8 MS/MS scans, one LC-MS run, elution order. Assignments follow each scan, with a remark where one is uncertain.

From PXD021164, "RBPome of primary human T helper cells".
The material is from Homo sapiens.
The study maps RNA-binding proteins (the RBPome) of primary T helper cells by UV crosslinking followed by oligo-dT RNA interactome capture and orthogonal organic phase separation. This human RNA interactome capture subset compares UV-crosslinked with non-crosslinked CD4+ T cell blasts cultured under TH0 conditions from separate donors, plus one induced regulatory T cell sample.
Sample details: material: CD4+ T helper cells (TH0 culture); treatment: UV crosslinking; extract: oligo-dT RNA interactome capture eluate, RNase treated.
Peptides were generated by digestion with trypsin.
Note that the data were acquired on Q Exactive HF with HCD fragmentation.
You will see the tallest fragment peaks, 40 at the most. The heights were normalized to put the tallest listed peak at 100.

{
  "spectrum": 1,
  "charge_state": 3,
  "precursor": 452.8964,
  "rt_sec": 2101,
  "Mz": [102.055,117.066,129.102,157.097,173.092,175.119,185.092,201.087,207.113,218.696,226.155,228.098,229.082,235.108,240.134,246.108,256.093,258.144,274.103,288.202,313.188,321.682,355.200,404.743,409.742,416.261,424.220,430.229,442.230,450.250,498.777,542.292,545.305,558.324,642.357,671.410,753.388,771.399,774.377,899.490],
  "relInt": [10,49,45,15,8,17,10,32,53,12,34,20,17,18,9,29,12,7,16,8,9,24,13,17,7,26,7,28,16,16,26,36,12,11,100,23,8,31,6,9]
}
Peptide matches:
  [Carbamidomethyl]-SESPKEPEQLR, probability 60%
  SE[Carbamidomethyl]SPKEPEQLR, probability 10%
The peaks do not settle the modification site.
Peak identities (best match): y1 175.119, y2 288.202, y3 416.261, y4 545.305, y5 642.357, y5(2+) 321.682, y6 771.399, y7 899.490, y7(2+) 450.250, y8(2+) 498.777, y9(2+) 542.292, b2 274.103, y6-18 753.388, b2-18 256.093, a1 117.066, a2 246.108, internal-SP-28 157.097, internal-SP 185.092, internal-PK 226.155, internal-KE-18 240.134, internal-KE 258.144, internal-SPK 313.188, internal-PKE 355.200, internal-ESPK 442.230, imm E 102.055

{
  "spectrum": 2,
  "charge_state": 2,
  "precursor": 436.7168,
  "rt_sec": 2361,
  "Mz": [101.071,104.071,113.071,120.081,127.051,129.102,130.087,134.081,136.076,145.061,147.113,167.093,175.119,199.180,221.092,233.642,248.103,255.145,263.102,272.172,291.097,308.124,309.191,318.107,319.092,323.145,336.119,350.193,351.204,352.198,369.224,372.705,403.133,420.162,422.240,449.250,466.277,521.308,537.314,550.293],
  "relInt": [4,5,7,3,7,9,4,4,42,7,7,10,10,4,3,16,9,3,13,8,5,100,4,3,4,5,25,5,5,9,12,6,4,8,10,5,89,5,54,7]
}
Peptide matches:
  [Carbamidomethyl]-DYAPPPR, probability 40%
  D[Carbamidomethyl]YAPPPR, probability 30%
The peaks do not settle the modification site.
Peak identities (best match): y1 175.119, y2 272.172, y3 369.224, y4 466.277, y4(2+) 233.642, y5 537.314, b2 336.119, y2-17 255.145, y3-17 352.198, y4-17 449.250, b2-18 318.107, a1 145.061, a2 308.124, imm Y 136.076

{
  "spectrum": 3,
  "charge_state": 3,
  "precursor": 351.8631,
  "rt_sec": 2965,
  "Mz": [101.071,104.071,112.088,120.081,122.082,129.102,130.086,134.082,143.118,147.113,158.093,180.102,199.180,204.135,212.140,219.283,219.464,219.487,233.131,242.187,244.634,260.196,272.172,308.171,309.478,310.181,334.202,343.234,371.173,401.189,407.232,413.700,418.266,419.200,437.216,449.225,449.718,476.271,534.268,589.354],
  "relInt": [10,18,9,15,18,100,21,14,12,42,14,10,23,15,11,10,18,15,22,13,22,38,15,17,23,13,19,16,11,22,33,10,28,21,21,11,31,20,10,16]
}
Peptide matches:
  [Carbamidomethyl]-IHEPIM[Oxidation]LK, probability 40%
  IH[Carbamidomethyl]EPIM[Oxidation]LK, probability 35%
The peaks do not settle the modification site.
Peak identities (best match): y1 147.113, y2 260.196, y3 407.232, b2 308.171, b3 437.216, b4 534.268, y1-18 129.102, y1-17 130.086, y2-18 242.187, y3-64 343.234, b3-18 419.200, a1 143.118

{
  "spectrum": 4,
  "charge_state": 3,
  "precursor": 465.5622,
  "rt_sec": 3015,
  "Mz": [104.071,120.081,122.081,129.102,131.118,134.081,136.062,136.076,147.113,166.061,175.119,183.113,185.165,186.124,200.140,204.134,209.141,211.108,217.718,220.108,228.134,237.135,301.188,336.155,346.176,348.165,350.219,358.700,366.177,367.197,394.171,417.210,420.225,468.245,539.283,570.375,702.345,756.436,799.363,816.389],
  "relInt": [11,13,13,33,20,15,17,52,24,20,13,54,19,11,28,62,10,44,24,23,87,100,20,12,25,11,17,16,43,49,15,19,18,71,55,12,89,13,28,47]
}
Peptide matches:
  LC[Carbamidomethyl]DSYE[Carbamidomethyl]IRPGK, probability 30%
  [Carbamidomethyl]-LC[Carbamidomethyl]DSYEIRPGK, probability 10%
The peaks do not settle the modification site.
Peak identities (best match): y1 147.113, y2 204.134, y3 301.188, y5 570.375, y6 756.436, y1-18 129.102, y2-18 186.124, imm Y 136.076

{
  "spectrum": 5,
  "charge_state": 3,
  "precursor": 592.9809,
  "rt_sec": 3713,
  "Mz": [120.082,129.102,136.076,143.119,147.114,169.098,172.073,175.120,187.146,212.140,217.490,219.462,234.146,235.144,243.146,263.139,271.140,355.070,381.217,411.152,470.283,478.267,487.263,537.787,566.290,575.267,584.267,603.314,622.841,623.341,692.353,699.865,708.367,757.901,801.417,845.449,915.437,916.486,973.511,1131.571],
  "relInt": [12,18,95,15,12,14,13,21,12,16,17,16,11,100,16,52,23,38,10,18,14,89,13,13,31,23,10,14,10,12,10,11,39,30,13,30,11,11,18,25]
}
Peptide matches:
  VYVGNLGTGAGK[Carbamidomethyl]GELER, probability 25%
  VYVGNLGTGAGKGE[Carbamidomethyl]LER, probability 25%
  VYVGNLGTGAGKGELE[Carbamidomethyl]R, probability 20%
The peaks do not settle the modification site.
Peak identities (best match): y1 175.120, y5 603.314, y7 845.449, y8 916.486, y9 973.511, y9(2+) 487.263, y10(2+) 537.787, y11 1131.571, y11(2+) 566.290, y12(2+) 622.841, y14(2+) 708.367, y15(2+) 757.901, b2 263.139, y14-17(2+) 699.865, a2 235.144, internal-GN 172.073, internal-GK[Carbamidomethyl] 243.146, internal-VGN 271.140, imm Y 136.076, y12(2+) 13C 623.341

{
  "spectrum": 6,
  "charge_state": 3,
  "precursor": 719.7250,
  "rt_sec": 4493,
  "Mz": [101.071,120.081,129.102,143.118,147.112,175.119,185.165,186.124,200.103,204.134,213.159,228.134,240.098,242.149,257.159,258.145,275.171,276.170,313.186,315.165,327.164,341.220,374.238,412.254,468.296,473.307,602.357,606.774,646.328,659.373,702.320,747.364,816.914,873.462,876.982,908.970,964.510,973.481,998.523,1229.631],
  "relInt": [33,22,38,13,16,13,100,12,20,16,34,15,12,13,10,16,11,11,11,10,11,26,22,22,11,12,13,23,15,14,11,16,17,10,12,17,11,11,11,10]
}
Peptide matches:
  VIQALAM[Oxidation]KGDVENIE[Carbamidomethyl]VVQK, probability 45%
  VIQALAM[Oxidation]KGDVE[Carbamidomethyl]NIEVVQK, probability 15%
  VIQALAM[Oxidation]KGD[Carbamidomethyl]VENIEVVQK, probability 5%
The peaks do not settle the modification site.
Peak identities (best match): y1 147.112, y2 275.171, y3 374.238, y4 473.307, y5 659.373, y10 1229.631, y14(2+) 816.914, y15(2+) 873.462, y16(2+) 908.970, b2 213.159, b3 341.220, b4 412.254, y1-18 129.102, y2-18 257.159, y2-17 258.145, y8-17 998.523, a2 185.165, internal-KG 186.124, internal-QA 200.103, internal-NI 228.134, internal-IQ 242.149, internal-IQA 313.186, imm Q 101.071

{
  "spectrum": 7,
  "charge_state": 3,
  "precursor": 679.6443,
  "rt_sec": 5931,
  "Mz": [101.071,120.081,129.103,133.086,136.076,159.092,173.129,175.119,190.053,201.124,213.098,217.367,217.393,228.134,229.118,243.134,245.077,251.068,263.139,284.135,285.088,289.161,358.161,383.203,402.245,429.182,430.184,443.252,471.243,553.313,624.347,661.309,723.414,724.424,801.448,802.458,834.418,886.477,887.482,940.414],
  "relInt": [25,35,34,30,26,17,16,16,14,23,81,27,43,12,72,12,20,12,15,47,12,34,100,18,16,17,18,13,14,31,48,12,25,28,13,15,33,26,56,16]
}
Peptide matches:
  WDAENAIQQM[Oxidation]GGQW[Trp->Kynurenin]LGGR, probability 35%
Peak identities: y1 175.119, y3 289.161, y4 402.245, y8 834.418, imm Q 101.071, imm W 159.092

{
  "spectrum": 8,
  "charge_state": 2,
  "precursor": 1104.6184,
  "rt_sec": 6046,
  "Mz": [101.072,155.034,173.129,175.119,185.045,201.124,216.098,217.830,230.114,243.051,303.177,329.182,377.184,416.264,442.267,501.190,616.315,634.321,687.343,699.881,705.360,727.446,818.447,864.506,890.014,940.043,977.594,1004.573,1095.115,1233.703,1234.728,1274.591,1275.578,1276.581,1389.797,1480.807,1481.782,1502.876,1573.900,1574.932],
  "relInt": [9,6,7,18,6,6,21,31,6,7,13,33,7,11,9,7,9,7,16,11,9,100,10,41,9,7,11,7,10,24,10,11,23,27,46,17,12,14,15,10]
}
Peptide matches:
  SLQTGFAIGVQQLHPTLIQR isolated at M+1, probability 99%
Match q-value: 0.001
Peak identities: y1 175.119, y2 303.177, y3 416.264, y6 727.446, y7 864.506, y8 977.594, y10 1233.703, y12 1389.797, y13 1502.876, y14 1573.900, y17(2+) 940.043, b2 201.124, b3 329.182, b6 634.321, b7 705.360, b8 818.447, b14 1480.807, b6-18 616.315, b7-18 687.343, a2 173.129, p-18(2+) 1095.115, internal-QT 230.114, internal-TGFA 377.184, imm Q 101.072